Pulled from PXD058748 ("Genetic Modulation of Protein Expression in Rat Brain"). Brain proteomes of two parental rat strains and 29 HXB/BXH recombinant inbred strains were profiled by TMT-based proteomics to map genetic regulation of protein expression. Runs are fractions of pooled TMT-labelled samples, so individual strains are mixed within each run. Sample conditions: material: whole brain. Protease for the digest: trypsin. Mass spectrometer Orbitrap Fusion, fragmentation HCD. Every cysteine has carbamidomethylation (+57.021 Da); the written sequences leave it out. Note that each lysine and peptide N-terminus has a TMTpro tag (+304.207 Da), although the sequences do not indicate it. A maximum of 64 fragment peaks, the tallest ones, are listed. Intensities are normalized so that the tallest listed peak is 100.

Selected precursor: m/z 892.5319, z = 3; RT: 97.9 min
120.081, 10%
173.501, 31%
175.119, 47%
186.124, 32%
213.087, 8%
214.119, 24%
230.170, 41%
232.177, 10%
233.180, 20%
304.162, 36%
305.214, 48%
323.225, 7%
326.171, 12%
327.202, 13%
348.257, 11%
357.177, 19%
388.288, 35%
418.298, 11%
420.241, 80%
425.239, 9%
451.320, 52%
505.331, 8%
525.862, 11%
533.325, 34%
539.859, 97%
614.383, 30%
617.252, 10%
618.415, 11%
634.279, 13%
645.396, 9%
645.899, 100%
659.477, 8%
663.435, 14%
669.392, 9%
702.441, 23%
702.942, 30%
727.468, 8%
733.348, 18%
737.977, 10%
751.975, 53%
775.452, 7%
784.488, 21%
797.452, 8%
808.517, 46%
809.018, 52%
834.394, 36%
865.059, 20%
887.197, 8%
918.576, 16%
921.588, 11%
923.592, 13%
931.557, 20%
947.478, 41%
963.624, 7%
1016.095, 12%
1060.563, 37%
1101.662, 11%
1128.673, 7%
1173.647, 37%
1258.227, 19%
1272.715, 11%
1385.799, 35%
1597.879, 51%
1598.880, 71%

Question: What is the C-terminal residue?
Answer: Arginine (R)

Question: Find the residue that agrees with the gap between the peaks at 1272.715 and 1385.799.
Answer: That is a gap of 113.084, so it matches leucine or isoleucine (L/I) (residue mass 113.084).

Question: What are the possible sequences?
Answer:
* DLLKPDLVLLLTVNSEER [99%]

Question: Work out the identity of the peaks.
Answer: 175.12 [y1+] | 186.12 [internal VN-CO] | 213.09 [internal PD] | 214.12 [internal VN] | 304.16 [y2+] | 305.21 [intact tag] | 326.17 [internal PDL] | 420.24 [b1+] | 425.24 [internal PDLV] | 505.33 [a2+] | 533.33 [b2+] | 539.86 [b4++] | 617.25 [y5-NH3+] | 618.42 [a3+] | 634.28 [y5+] | 645.90 [b6++] | 659.48 [internal LLK] | 702.44 [b7++] | 702.94 [b7++ isotope] | 733.35 [y6+] | 751.98 [b8++] | 808.52 [b9++] | 809.02 [b9++ isotope] | 834.39 [y7+] | 865.06 [b10++] | 947.48 [y8+] | 1060.56 [y9+] | 1128.67 [y17++] | 1173.65 [y10+] | 1272.72 [y11+] | 1385.80 [y12+] | 1597.88 [y14+] | 1598.88 [y14+ isotope]

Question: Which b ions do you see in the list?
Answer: b1, b2, b4, b6, b7, b8, b9 and b10.

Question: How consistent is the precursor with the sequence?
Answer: Computed m/z 892.5328, giving -1.0 ppm error.

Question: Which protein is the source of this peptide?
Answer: UMP-CMP kinase 2, mitochondrial (Cmpk2, D3ZC63), residues 365 to 382.

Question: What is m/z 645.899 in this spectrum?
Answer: The ion b6++ accounts for m/z 645.899: the first 6 residues (DLLKPD), charge 2+.